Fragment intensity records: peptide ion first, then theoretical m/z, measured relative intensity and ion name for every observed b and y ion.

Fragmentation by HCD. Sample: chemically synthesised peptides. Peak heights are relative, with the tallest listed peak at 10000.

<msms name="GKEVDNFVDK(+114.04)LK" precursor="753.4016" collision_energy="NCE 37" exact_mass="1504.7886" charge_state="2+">
<Mz>147.113 186.124 260.197 315.166 414.235 502.335 529.262 617.362 716.430 863.499 977.541 1092.568 1191.637 1320.679</Mz>
<y>5400 10000 3000 7700 2500 6401 1801 6099 4800 3000 3601 4900 3799 2100</y>
<annotation>"y1" "b2" "y2" "b3" "b4" "y3" "b5" "y4" "y5" "y6" "y7" "y8" "y9" "y10"</annotation>
</msms>

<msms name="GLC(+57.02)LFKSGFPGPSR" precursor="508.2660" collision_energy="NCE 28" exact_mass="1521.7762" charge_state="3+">
<Mz>171.113 175.119 180.106 257.143 330.677 331.143 359.204 360.199 416.225 444.228 466.751 513.278 540.285 591.296 596.827 660.346 676.843 717.368 804.400 806.423 863.444 932.495 1010.513 1079.563</Mz>
<y>1100 200 200 9800 200 1700 1500 200 3101 400 1200 10000 2400 500 2700 300 7300 600 1899 200 1200 400 1100 300</y>
<annotation>"b2" "y1" "y3++" "y5++" "y6++" "b3" "y3" "b6++" "y4" "b4" "y9++" "y5" "y10++" "b5" "y11++" "y6" "y12++" "y7" "y8" "b7" "b8" "y9" "b9" "y10"</annotation>
</msms>

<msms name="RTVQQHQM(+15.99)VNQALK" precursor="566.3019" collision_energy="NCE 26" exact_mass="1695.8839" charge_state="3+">
<Mz>147.113 439.733 683.836 719.354 720.375 750.401 775.896 819.439</Mz>
<y>5000 2500 5000 10000 5000 2500 5000 2500</y>
<annotation>"y1" "b7++" "b11++" "b12++" "y12++" "b6" "b13++" "y7"</annotation>
</msms>

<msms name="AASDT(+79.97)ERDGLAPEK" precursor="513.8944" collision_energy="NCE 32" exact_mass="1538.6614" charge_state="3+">
<Mz>143.081 147.113 187.108 230.114 276.155 373.208 443.243 444.245 507.764 655.785 699.301 729.378 734.819 1096.431</Mz>
<y>5601 5000 600 600 900 9702 500 2300 4099 1700 10000 700 3301 800</y>
<annotation>"b2" "y1" "y3++" "b3" "y2" "y3" "y8++" "y4" "y9++" "y11++" "y12++" "y7" "y13++" "b10"</annotation>
</msms>